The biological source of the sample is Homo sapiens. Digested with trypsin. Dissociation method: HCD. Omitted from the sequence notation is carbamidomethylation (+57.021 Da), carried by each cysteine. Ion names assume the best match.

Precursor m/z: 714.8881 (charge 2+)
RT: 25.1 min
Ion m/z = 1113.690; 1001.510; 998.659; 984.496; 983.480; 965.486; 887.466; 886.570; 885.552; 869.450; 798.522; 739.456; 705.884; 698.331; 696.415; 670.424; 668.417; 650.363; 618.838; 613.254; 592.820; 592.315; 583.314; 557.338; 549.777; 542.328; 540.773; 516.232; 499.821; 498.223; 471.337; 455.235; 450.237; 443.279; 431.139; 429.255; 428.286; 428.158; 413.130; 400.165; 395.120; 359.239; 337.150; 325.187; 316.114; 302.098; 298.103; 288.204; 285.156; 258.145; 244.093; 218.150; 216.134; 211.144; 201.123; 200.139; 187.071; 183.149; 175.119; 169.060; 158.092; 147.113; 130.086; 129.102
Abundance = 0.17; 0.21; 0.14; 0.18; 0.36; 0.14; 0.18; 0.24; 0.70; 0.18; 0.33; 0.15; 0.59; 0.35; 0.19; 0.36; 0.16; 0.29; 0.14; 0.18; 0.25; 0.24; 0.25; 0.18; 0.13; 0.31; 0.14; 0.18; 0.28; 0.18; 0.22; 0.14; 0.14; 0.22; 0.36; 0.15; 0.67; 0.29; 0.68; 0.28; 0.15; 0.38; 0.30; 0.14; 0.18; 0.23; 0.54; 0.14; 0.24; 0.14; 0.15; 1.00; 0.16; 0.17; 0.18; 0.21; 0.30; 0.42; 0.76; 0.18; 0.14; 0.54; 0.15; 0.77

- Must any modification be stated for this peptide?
  None.

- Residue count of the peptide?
  13 residues long.

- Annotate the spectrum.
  [(147.113, "y1 +K"), (218.150, "y2 +A"), (428.286, "y4 +PI"), (542.328, "y5 +N"), (670.424, "y6 +K"), (798.522, "y7 +K"), (885.552, "y8 +S"), (443.279, "y8^2+"), (499.821, "y9^2+ +L"), (557.338, "y10^2+ +D"), (650.363, "y12^2+ +GE"), (187.071, "b2 +EG"), (316.114, "b3 +E"), (431.139, "b4 +D"), (549.777, "b10^2+"), (129.102, "y1-H2O"), (130.086, "y1-NH3"), (200.139, "y2-H2O"), (201.123, "y2-NH3"), (169.060, "b2-H2O"), (298.103, "b3-H2O"), (413.130, "b4-H2O"), (613.254, "b6-H2O"), (983.480, "b9-H2O"), (540.773, "b10-H2O^2+"), (705.884, "parent-H2O^2+"), (183.149, "internal-PI-CO"), (211.144, "internal-PI"), (216.134, "internal-SK"), (302.098, "internal-GED"), (325.187, "internal-NPI")]

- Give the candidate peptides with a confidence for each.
  EGEDLSKKNPIAK (confidence 0.99)

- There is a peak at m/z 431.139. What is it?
  Peak at m/z 431.139, assigned b4: the first 4 residues (EGED), charge 1+.